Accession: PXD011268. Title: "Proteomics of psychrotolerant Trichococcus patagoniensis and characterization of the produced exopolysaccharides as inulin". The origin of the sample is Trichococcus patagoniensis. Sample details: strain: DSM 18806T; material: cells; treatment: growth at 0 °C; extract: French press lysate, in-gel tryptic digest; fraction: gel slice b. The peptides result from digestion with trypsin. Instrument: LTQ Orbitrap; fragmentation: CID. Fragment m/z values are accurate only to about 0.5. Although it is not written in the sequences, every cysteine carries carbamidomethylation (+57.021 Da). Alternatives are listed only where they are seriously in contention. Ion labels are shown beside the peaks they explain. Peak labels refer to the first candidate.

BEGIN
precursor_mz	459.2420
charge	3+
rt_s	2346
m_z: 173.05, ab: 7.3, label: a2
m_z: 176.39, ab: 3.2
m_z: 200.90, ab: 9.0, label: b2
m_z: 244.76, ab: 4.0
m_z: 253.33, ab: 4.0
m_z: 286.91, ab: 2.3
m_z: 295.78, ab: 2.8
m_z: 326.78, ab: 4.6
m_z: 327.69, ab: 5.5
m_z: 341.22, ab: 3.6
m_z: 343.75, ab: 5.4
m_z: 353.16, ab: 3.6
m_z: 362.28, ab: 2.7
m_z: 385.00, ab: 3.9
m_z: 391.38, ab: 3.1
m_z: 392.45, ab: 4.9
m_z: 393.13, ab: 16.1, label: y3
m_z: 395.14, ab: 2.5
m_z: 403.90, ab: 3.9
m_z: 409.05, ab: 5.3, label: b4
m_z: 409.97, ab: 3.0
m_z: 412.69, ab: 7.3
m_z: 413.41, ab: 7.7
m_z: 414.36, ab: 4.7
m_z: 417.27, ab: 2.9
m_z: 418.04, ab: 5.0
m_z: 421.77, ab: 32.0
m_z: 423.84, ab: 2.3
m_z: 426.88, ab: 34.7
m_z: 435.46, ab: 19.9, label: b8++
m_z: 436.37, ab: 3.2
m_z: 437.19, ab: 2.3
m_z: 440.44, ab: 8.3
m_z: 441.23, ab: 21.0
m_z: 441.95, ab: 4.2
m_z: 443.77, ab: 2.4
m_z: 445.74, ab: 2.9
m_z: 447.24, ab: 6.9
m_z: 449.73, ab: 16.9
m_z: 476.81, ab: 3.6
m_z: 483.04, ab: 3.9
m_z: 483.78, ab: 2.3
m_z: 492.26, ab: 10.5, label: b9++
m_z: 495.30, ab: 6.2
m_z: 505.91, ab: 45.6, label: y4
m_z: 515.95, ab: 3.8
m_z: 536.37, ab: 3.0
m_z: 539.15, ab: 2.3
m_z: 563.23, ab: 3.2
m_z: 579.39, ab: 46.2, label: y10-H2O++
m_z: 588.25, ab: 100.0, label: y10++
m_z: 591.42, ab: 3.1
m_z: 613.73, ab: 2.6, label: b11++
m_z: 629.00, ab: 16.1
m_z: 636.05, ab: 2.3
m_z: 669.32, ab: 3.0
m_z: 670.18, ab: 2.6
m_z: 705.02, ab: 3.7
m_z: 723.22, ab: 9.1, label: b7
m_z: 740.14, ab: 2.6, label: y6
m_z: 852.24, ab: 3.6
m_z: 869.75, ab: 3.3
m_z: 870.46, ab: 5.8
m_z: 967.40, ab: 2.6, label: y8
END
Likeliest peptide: SLAHLNSFLDKM
Chance of being right: 99%
PTMs: none | Chemical formula: C61H98N16O18S | Error: +5.5 ppm | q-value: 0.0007 | Protein match: Glutamate--tRNA ligase (gltX, A0A2T5IJI4) | Residues: 478-489 | Order not fixed by the main ion series: S1-L2, A3-H4, L5-N6, D10-K11